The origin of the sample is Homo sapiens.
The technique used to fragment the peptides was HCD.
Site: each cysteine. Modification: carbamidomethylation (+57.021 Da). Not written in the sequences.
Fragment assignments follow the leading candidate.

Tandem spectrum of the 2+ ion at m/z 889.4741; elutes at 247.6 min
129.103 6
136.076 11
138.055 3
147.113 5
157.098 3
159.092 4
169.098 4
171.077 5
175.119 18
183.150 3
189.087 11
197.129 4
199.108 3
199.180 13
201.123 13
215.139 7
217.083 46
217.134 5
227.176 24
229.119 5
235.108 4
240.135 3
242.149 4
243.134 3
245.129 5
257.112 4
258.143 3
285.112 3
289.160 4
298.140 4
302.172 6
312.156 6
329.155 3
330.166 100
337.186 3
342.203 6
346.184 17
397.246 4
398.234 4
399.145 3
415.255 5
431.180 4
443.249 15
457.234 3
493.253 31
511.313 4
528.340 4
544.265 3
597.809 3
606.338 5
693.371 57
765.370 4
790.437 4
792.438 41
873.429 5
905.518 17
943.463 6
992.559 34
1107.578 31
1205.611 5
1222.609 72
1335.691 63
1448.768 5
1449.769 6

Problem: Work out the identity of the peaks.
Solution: y(1) +R at 175.119 | y(2) +N at 289.160 | y(3) +G at 346.184 | y(4) +F at 493.253 | y(5) +I at 606.338 | y(6) +S at 693.371 | y(7) +V at 792.438 | y(8) +L at 905.518 | y(9) +S at 992.559 | y(10) +D at 1107.578 | y(11) +D at 1222.609 | y(12) +L at 1335.691 | y(13) +L at 1448.768 | b(2) +TD at 217.083 | b(3) +L at 330.166 | b(4) +L at 443.249 | b(8) at 873.429 | y(3)-NH3 at 329.155 | b(3)-H2O at 312.156 | a(2) at 189.087 | a(3) at 302.172 | a(4) at 415.255 | LL-CO internal at 199.180 | SL internal at 201.123 | LL internal at 227.176 | DL internal at 229.119 | DLL internal at 342.203 | LDDS internal at 431.180 | y(13) isotope at 1449.769

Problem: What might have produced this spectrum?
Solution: TDLLLDDSLVSIFGNR
ID confidence: very high
Lower-ranked matches: -

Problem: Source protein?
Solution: Peroxiredoxin-5, mitochondrial (PRDX5, P30044), residues 161 to 176.

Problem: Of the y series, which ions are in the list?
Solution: y1, y2, y3, y4, y5, y6, y7, y8, y9, y10, y11, y12 and y13.